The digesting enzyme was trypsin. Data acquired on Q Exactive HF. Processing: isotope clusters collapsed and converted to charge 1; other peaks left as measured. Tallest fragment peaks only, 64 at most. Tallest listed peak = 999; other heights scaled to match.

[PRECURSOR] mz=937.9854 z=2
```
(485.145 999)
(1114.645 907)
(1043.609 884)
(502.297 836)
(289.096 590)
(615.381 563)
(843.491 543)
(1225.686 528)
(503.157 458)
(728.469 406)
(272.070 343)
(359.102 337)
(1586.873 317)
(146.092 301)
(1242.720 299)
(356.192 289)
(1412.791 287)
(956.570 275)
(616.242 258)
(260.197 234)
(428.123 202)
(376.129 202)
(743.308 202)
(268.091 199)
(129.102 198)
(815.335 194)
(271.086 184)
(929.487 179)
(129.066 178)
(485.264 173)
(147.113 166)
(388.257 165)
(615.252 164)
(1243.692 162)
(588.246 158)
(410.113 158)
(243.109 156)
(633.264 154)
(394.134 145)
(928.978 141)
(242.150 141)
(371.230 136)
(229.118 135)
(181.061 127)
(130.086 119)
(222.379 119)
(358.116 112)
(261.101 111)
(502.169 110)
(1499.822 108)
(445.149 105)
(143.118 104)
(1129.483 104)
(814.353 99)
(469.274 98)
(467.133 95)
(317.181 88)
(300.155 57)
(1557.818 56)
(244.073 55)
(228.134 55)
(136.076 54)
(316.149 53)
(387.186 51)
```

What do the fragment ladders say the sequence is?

Neutral mass 1873.956 Da (precursor m/z 937.9854, 2+).

Here is the y series, read from the C-terminus and starting from water plus a proton (19.018):
y1 147.113: +128.095 = K
y2 260.197: +113.084 = L/I
y3 388.257: +128.060 = Q
y4 502.297: +114.040 = N
y5 615.381: +113.084 = L/I
y6 728.469: +113.088 = L/I
y7 843.491: +115.022 = D
y8 956.570: +113.079 = L/I
y9 1043.609: +87.039 = S
y10 1114.645: +71.036 = A
y? 1586.873: +472.228 = residues left unassigned
Last y ion to whole peptide (MH+): 288.09 = a mass that would fit C(+57.02) + Q

b ladder as read from the N-terminus, with a proton (1.007) as the base:
b2 289.096: +288.089 = a mass that would fit C(+57.02) + Q
b3 376.129: +87.033 = S
b? 633.264: +257.135 = a mass that would fit A + W, or E + K, or R + T

Between the cleavages of b 633.264 and y 1114.645, by the precursor mass: 128.06 = Q

Partial sequence: [288.089 Da]S[257.135 Da]QASLDLLNQLK. L is written for L/I.

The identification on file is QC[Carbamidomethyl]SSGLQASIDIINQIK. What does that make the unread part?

288.089: QC[Carbamidomethyl], 288.089 by calculation
257.135: SGL, 257.138 by calculation
Peptide mass: 1873.957 Da (calculated).

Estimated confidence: 0.99
Labelled peaks: {"y1-H2O+": 129.102, "y1-NH3+": 130.086, "y1+": 147.113, "internal IN": 228.134, "internal ID": 229.118, "internal LQ": 242.150, "internal NQ": 243.109, "y2+": 260.197, "a2+": 261.101, "b2-H2O+": 271.086, "b2-NH3+": 272.070, "b2+": 289.096, "internal SID": 316.149, "internal INQ": 356.192, "b3-H2O+": 358.116, "b3-NH3+": 359.102, "y3-NH3+": 371.230, "b3+": 376.129, "internal ASID": 387.186, "y3+": 388.257, "b4-H2O+": 445.149, "internal IINQ": 469.274, "b5-H2O+": 502.169, "y4+": 502.297, "b5-NH3+": 503.157, "b6-H2O+": 615.252, "y5+": 615.381, "b6-NH3+": 616.242, "b6+": 633.264, "y6+": 728.469, "b7-H2O+": 743.308, "b8-H2O+": 814.353, "b8-NH3+": 815.335, "y7+": 843.491, "parent-H2O++": 928.978, "parent-H2O++ isotope": 929.487, "y8+": 956.570, "y9+": 1043.609, "y10+": 1114.645, "b11-H2O+": 1129.483, "y11-NH3+": 1225.686, "y15+": 1586.873}